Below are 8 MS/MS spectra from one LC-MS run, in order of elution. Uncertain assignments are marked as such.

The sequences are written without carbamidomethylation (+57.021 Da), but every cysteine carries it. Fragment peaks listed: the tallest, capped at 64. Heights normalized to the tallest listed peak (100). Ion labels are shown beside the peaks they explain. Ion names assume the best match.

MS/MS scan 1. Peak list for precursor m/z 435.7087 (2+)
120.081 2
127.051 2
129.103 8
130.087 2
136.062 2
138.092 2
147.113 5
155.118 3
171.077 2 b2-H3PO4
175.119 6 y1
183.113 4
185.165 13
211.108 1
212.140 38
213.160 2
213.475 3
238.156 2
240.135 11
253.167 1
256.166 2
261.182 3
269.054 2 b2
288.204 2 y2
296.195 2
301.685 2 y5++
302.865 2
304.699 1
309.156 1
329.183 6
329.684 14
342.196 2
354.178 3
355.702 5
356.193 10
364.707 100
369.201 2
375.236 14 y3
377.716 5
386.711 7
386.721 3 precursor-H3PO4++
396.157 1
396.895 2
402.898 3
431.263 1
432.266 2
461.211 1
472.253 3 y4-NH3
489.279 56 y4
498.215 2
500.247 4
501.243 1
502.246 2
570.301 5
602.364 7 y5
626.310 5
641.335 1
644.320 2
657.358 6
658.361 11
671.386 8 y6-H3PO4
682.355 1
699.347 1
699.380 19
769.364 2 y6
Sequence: TS(ph)INSLR
Conf.: probable, 95%

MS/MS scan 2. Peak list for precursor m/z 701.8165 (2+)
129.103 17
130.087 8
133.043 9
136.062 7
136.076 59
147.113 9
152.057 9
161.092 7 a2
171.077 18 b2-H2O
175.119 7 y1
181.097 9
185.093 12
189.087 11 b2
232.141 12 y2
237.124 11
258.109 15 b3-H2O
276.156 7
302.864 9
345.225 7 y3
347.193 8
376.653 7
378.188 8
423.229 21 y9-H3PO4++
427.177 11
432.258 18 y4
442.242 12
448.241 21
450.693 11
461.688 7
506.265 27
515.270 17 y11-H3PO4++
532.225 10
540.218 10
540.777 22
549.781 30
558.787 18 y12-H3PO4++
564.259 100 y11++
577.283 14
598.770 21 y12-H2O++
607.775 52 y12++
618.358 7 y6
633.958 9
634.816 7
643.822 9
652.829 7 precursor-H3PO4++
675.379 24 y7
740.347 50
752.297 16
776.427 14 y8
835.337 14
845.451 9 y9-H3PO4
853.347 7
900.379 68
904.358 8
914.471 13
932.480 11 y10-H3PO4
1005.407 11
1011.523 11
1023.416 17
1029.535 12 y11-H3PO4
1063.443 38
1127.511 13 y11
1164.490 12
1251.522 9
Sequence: TSSPSS(ph)TGSVSLGR
Conf.: probable, 95%

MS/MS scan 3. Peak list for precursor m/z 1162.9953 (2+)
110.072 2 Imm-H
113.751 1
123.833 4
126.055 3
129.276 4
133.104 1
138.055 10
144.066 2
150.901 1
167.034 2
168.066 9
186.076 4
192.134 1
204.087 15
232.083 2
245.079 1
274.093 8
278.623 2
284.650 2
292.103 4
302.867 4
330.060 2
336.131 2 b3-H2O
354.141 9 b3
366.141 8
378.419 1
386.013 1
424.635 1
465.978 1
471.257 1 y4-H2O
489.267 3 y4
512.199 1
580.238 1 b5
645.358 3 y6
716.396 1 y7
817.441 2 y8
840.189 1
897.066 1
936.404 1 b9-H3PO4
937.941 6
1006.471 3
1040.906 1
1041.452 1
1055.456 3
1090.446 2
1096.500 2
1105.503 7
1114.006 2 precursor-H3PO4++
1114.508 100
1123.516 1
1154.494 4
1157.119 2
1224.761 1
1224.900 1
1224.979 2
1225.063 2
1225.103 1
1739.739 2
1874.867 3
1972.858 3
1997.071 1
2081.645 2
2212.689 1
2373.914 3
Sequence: SEHPESSLS(ph)SEEETAGVENVK
Conf.: unlikely, 30%
Runners-up: SEHPESS(ph)LSSEEETAGVENVK - unlikely, 20%; SEHPESSLSS(ph)EEETAGVENVK - unlikely, 20%; SEHPES(ph)SLSSEEETAGVENVK - unlikely, 15%
These differ only in where the modification sits.

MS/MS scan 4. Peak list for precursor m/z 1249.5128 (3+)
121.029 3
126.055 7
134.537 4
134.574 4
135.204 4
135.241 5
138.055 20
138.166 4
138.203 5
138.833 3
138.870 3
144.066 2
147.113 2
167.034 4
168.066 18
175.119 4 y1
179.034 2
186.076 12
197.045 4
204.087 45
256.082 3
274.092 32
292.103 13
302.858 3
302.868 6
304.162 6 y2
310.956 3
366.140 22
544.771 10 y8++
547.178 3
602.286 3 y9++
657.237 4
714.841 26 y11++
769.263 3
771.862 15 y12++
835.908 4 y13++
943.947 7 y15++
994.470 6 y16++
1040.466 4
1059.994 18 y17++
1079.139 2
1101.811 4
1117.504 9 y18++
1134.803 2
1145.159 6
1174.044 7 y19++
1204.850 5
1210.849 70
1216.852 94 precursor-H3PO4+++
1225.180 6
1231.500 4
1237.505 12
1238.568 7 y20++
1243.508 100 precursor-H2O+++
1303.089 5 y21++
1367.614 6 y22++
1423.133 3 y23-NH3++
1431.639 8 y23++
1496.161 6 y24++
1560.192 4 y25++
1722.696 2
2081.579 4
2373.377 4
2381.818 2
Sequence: ES(ph)ESDQEQEEEIDMTSEKNPQDEQERIEER
Conf.: possible, 50%
Runners-up: ESES(ph)DQEQEEEIDMTSEKNPQDEQERIEER - possible, 45%
These differ only in where the modification sits.

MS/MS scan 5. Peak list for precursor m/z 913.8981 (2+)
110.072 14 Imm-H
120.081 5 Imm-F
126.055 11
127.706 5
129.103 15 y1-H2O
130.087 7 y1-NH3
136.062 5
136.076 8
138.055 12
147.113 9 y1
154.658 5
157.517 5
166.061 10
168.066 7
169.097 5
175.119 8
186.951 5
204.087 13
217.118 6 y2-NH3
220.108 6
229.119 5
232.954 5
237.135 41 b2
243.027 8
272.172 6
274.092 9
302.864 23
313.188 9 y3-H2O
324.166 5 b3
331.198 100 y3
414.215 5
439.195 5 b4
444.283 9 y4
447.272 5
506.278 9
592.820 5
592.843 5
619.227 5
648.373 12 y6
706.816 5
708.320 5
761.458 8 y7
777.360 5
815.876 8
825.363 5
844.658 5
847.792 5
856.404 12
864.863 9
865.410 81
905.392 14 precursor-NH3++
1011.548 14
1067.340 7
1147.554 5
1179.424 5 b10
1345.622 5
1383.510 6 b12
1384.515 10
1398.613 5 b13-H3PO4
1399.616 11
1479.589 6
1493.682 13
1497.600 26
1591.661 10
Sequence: VHSDS(ph)ETDDIGFIPSK
Conf.: possible, 60%
Runners-up: VHSDSET(ph)DDIGFIPSK - possible, 40%
These differ only in where the modification sits.

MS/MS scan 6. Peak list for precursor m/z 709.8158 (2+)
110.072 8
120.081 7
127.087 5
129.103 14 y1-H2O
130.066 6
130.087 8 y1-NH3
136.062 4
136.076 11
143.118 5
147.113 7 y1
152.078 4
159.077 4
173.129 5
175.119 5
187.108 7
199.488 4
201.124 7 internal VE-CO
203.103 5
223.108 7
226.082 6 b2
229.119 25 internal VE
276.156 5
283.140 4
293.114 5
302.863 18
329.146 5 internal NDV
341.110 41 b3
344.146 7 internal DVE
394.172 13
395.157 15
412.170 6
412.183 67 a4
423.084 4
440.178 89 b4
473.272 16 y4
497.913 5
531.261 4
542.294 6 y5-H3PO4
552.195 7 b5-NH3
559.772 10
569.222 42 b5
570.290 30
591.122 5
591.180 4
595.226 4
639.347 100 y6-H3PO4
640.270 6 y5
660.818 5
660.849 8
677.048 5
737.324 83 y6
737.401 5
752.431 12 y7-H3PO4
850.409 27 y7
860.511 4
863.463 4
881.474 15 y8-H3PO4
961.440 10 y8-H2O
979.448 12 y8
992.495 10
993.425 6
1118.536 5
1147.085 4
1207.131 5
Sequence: (pyro)-QNDVEIPS(ph)PTQK
Conf.: confident, 99%

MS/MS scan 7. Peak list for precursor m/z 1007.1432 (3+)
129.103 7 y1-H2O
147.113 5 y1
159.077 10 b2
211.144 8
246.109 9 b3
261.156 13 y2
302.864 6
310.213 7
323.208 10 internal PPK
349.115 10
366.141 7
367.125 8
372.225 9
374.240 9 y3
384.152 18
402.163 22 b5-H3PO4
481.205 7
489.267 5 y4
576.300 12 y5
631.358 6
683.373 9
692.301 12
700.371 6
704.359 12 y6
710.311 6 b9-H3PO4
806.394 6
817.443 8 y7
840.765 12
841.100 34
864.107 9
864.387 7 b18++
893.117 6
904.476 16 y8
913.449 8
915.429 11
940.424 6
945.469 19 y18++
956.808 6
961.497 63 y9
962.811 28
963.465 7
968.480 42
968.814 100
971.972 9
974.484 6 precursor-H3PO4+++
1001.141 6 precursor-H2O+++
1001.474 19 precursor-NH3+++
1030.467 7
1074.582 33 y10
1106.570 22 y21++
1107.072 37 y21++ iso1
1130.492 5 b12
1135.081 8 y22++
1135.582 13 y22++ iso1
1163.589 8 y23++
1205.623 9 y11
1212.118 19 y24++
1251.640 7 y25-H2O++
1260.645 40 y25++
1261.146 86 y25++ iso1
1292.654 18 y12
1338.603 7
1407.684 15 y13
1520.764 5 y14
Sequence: TGSSS(ph)PPGGPPKPGSQLDSMLGSLQSDLNK
Conf.: likely, 70%
Runners-up: TGSS(ph)SPPGGPPKPGSQLDSMLGSLQSDLNK - unlikely, 20%
These differ only in where the modification sits.

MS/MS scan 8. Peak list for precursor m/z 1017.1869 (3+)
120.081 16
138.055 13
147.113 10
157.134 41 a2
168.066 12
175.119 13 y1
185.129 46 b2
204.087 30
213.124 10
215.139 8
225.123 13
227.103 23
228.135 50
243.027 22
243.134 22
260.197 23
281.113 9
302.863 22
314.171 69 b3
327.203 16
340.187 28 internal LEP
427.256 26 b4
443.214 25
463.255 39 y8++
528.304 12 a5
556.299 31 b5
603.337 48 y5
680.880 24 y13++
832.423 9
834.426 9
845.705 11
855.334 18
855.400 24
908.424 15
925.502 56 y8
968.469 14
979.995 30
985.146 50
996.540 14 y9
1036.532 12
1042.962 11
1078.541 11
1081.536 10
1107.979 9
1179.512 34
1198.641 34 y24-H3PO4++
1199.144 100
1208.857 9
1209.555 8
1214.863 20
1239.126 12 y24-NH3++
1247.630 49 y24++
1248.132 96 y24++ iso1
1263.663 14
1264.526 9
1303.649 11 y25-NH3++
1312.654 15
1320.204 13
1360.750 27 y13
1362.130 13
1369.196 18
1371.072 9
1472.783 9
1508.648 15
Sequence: ALELEPLELEGSLAGS(ph)PPGLAPPQPPPHR
Conf.: probable, 85%

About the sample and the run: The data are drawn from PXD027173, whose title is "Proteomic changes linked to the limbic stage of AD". Organism: Homo sapiens. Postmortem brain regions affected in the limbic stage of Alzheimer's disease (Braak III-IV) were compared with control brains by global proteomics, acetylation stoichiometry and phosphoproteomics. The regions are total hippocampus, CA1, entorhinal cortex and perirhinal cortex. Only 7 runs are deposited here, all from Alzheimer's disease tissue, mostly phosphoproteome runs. Sample conditions: material: brain tissue, entorhinal cortex; clinical group: Alzheimer's disease (Braak stage III-IV); extract: Fe(III)-IMAC phosphopeptide enrichment. The proteins underwent trypsin digestion. MS instrument: Q Exactive HF | fragmentation: HCD.